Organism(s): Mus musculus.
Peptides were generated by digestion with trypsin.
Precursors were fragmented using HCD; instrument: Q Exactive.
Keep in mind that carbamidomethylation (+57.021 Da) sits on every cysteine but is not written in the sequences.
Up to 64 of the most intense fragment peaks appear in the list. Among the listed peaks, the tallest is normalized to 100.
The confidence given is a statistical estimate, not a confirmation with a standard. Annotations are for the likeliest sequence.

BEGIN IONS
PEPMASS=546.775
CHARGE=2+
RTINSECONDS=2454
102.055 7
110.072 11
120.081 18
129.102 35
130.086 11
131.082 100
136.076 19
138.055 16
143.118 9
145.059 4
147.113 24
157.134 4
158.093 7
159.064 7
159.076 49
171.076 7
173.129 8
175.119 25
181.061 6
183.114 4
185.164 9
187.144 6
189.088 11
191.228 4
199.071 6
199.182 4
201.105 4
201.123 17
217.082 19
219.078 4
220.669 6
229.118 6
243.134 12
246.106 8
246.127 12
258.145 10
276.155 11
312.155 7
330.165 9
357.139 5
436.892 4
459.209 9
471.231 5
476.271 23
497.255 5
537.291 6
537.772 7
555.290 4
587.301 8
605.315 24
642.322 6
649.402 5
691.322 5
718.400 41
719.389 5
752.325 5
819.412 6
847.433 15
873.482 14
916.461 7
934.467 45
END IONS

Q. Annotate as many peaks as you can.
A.
147.113: y1 +K
276.155: y2 +E
476.271: y4 +SL
605.315: y5 +E
718.400: y6 +L
847.433: y7 +E
934.467: y8 +S
159.076: b2 +SA
246.106: b3 +S
129.102: y1-18
130.086: y1-17
258.145: y2-18
587.301: y5-18
916.461: y8-18
357.139: b4-18
131.082: a2
537.772: p-18^2
173.129: SL-28 internal
183.114: SL-18 internal
189.088: SE-28 internal
199.071: SE-18 internal
201.123: SL internal
217.082: SE internal
243.134: EL internal
312.155: SEL-18 internal
330.165: SEL internal
459.209: SELE internal
102.055: Imm-E

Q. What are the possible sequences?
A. SASELESLEK (confidence 0.99)